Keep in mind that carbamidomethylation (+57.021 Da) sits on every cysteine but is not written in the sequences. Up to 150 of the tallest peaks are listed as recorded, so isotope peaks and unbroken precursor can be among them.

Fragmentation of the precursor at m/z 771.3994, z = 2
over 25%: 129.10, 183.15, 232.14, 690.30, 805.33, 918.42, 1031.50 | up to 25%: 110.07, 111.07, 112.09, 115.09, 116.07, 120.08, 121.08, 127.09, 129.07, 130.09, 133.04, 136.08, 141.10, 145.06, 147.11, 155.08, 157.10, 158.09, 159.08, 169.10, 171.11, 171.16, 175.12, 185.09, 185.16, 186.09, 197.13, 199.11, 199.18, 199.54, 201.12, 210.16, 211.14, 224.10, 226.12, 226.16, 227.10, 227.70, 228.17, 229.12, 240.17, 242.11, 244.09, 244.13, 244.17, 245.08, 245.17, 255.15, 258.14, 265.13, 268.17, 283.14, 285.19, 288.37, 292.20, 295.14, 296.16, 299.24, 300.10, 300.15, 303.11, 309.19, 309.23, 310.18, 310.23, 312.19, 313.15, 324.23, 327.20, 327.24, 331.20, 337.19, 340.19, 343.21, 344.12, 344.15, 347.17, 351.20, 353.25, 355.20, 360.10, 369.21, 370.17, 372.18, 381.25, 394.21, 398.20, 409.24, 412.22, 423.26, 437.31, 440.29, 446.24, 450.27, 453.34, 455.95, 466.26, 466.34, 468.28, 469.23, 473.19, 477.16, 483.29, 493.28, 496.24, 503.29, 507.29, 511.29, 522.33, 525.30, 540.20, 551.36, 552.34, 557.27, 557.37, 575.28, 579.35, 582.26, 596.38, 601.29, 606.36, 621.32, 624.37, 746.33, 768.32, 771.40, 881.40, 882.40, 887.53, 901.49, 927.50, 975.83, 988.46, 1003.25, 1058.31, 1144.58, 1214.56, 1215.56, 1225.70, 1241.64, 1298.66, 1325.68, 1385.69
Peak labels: immonium R-NH3 (112.09); internal-GP-CO (127.09); a2 (129.10); internal-SG (145.06); internal-GP (155.08); b2 (157.10); y1-NH3 (158.09); y1 (175.12); internal-PI-CO (183.15); internal-LD-CO (201.12); internal-PI (211.14); internal-SGP-H2O (224.10); b3-H2O (226.12); internal-LD (229.12); y2 (232.14); internal-SGP (242.11); b3 (244.13); internal-DE (245.08); internal-GPI (268.17); b4-H2O (283.14); internal-PII (324.23); internal-LDD (344.15); y3 (347.17); internal-SGPI (355.20); internal-DDE (360.10); internal-GPII (381.25); b5 (398.20); internal-PIIL (437.31); y4 (446.24); internal-LDDE (473.19); a6 (483.29); b6-H2O (493.28); b6 (511.29); internal-PIILD (552.34); y5-H2O (557.27); y5 (575.28); a7 (596.38); b7-H2O (606.36); y11++ (621.32); b7 (624.37); y6 (690.30); y7 (805.33); y8 (918.42); y9 (1031.50); y10 (1144.58); y11 (1241.64); y12 (1298.66); y13 (1385.69)
Possible peptides: {"GVSGPIILDDEVN[Deamidated]GR": "good"}
Elemental formula: C65H108N18O25; Explained intensity: 73%; Source protein: Major egg antigen (A0A5K4F2D7); Species: Schistosoma mansoni; Measured neutral mass: 1540.784 Da; Order not shown by the fragments: G1-V2

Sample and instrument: Sampled organism(s): Schistosoma mansoni. Experimental condition: material: esophageal fragment; time: adult, 45 days after mouse infection. Protease: trypsin.